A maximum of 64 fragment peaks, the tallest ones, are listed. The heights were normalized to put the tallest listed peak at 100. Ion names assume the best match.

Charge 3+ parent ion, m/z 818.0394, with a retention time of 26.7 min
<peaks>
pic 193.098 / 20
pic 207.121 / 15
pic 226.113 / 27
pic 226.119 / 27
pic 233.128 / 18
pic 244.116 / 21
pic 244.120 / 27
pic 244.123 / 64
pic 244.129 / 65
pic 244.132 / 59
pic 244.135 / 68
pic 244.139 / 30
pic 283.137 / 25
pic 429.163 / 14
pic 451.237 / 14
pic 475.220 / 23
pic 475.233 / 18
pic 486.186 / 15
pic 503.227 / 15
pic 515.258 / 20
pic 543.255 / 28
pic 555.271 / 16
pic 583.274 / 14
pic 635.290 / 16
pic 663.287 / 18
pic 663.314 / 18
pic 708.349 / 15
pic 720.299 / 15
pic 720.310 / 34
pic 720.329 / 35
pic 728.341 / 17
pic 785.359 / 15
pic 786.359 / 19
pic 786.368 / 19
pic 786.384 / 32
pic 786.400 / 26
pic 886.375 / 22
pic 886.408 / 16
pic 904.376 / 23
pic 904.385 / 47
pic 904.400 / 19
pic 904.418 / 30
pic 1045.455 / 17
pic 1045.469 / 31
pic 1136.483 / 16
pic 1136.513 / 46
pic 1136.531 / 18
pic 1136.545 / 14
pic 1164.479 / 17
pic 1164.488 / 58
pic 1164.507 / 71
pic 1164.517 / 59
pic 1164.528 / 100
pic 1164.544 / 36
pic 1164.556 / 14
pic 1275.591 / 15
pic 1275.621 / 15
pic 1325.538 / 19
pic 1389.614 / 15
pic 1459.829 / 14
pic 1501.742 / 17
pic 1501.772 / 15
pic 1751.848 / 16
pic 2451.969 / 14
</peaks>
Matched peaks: y2 +PQ at 244.13; y7 at 786.38; b6 at 663.29; b7 +G at 720.31; b9 +PS at 904.40; b11 +PY at 1164.51; b13 +PQ at 1389.61; y2-H2O at 226.12; b9-H2O at 886.38; a6 at 635.29; a11 at 1136.51
Plausible peptides:
1. (-17.03)-QPGYPHGPSPYPQGGYPQGPYPQ 90%
Modified residues: cyclisation to pyroglutamate on the N-terminus; Chemical formula: C115H150N28O33; Bond coverage: 7 of 22; Order not shown by the fragments: Q1-H6, P8-S9, P10-Y11, P12-Q13, G14-Y16, P17-Y21, P22-Q23

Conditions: Sample source (organism): Homo sapiens. Take into account that no protease digestion was applied to these peptides. These spectra were measured on TripleTOF 5600.